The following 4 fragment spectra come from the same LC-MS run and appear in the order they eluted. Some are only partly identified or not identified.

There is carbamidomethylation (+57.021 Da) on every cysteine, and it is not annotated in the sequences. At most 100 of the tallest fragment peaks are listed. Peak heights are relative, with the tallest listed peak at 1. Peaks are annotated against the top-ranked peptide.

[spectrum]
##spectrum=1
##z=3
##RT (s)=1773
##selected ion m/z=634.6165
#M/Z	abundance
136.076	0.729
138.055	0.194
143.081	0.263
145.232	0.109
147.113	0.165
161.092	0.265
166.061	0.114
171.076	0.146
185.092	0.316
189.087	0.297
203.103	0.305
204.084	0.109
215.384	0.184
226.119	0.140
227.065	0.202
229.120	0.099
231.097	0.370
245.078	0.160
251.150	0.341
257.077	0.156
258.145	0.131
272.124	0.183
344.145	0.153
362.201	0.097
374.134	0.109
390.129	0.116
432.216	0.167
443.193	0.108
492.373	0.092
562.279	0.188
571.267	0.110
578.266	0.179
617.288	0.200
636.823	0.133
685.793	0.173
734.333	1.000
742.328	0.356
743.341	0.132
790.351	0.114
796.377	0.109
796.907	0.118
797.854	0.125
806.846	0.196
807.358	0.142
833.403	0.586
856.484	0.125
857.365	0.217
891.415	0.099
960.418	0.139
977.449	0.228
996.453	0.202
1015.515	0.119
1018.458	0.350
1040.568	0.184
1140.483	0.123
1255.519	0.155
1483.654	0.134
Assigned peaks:
- 136.076: immonium Y
- 742.328: y13^2
- 189.087: b2
- 161.092: a2
- 977.449: y9
- 857.365: y15^2
- 806.846: y14^2
- 272.124: b3-H2O
- 685.793: y12^2
- 432.216: y4
- 147.113: y1
- 344.145: internal LDD
- 171.076: b2-H2O
- 960.418: y9-NH3
- 1483.654: y13
- 797.854: y14-H2O^2
Rank 1: STTELDDYSTNKN[Deamidated]GNNK (moderate) / STTELDDYSTN[Deamidated]KNGNNK (very low)
From protein: LIM domain only protein 7 (LMO7, Q8WWI1); Neutral mass: 1900.828 Da

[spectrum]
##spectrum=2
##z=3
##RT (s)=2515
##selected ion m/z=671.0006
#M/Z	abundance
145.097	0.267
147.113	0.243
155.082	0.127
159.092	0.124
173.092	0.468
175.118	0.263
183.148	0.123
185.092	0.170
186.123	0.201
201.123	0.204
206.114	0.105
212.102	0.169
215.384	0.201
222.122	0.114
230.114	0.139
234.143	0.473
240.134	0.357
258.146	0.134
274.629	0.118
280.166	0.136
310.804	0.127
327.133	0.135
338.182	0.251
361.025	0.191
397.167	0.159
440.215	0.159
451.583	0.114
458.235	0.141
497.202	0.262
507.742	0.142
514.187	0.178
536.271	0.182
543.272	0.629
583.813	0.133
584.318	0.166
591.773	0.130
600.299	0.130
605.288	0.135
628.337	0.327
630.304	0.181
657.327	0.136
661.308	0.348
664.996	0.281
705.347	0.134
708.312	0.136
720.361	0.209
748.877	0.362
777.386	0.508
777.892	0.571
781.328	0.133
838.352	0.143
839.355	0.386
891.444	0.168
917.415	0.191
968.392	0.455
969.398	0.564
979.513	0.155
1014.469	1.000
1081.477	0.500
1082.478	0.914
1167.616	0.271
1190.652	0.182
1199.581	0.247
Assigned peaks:
- 1014.469: y10
- 543.272: y5
- 777.892: y16^2 isotope
- 777.386: y16^2
- 234.143: y2
- 748.877: y15^2
- 664.996: precursor-H2O^3
- 1199.581: y12
- 147.113: y1
- 917.415: y9
- 630.304: y6
- 212.102: b2-H2O
- 891.444: y18^2
- 397.167: internal SPPD
- 440.215: b4-H2O
- 979.513: b10-H2O
- 507.742: y10^2
- 230.114: b2
- 327.133: b3-H2O
- 591.773: y12-NH3^2
- 600.299: y12^2
Rank 1: QTDLGPSLGKPGETSPPDSK (very high)
Modifications: none; Share of listed intensity explained: 39%; Bond coverage: 10 of 19; From protein: Ankycorbin (RAI14, Q9P0K7); Neutral mass: 2009.980 Da; Cleavage: one end was not made by the enzyme; Order not fixed by the main ion series: Q1-T2, D3-L4, P6-L8, G9-K10, G12-T14, P16-D18

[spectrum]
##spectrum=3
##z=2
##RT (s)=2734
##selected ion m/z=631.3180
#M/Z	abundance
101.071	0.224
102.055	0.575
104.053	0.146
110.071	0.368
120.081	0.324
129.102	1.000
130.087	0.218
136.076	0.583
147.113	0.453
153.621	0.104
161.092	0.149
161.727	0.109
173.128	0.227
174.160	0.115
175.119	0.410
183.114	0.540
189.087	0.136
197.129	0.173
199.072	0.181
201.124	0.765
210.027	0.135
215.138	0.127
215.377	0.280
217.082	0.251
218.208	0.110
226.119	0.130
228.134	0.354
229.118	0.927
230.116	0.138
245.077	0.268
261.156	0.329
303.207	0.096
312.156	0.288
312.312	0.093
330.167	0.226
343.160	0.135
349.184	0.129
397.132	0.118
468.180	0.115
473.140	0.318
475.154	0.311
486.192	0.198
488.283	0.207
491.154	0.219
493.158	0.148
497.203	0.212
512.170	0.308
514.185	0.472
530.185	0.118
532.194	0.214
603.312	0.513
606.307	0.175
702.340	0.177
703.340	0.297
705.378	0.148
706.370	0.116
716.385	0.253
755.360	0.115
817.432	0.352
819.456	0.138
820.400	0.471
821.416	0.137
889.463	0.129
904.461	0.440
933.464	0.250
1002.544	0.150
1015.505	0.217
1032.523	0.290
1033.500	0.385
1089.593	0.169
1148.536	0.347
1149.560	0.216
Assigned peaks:
- 129.102: y1-H2O
- 229.118: b2
- 201.124: a2
- 102.055: immonium E
- 603.312: y5
- 147.113: y1
- 904.461: y8
- 1033.500: y9
- 817.432: y7
- 1148.536: y10
- 261.156: y2
- 716.385: y6
- 330.167: a3
- 130.087: y1-NH3
- 1015.505: y9-H2O
- 488.283: y4
- 343.160: internal IDN
Rank 1: LDESTIDNLNK (very high)
Modifications: none; Share of listed intensity explained: 38%; Bond coverage: 9 of 10; From protein: Glutaminyl-peptide cyclotransferase (QPCT, Q16769); Neutral mass: 1260.621 Da; Cleavage: one end was not made by the enzyme; Order not fixed by the main ion series: N8-L9

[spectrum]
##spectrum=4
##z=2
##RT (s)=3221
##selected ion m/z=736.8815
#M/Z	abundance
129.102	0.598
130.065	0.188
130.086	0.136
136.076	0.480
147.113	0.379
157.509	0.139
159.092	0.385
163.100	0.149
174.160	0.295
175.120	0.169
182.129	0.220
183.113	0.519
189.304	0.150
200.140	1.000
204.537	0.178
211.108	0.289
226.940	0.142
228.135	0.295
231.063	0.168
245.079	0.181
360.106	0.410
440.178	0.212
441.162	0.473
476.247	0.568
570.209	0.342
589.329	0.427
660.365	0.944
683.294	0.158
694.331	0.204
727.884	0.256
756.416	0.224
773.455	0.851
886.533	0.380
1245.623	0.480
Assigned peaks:
- 200.140: a2
- 660.365: y6
- 773.455: y7
- 129.102: y1-H2O
- 476.247: y4
- 1245.623: y11
- 441.162: b4-NH3
- 589.329: y5
- 360.106: internal DDE
- 886.533: y8
- 147.113: y1
- 570.209: b5-NH3
- 228.135: b2
- 211.108: b2-NH3
- 727.884: precursor-H2O^2
- 756.416: y7-NH3
- 440.178: b4-H2O
- 245.079: internal DE
- 231.063: internal DD
- 683.294: b6-NH3
- 130.086: y1-NH3
Rank 1: QVDDEIIAINNTK (very high)
Modifications: none; Share of listed intensity explained: 73%; Bond coverage: 7 of 12; From protein: LIM domain only protein 7 (LMO7, Q8WWI1); Neutral mass: 1471.748 Da; Cleavage: one end was not made by the enzyme; Order not fixed by the main ion series: Q1-V2, D3-E5, N10-T12

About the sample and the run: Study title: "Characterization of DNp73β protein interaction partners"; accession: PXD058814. Organism of origin: Homo sapiens. The digest was prepared with trypsin. The spectra come from Q Exactive HF, and fragmentation was by HCD.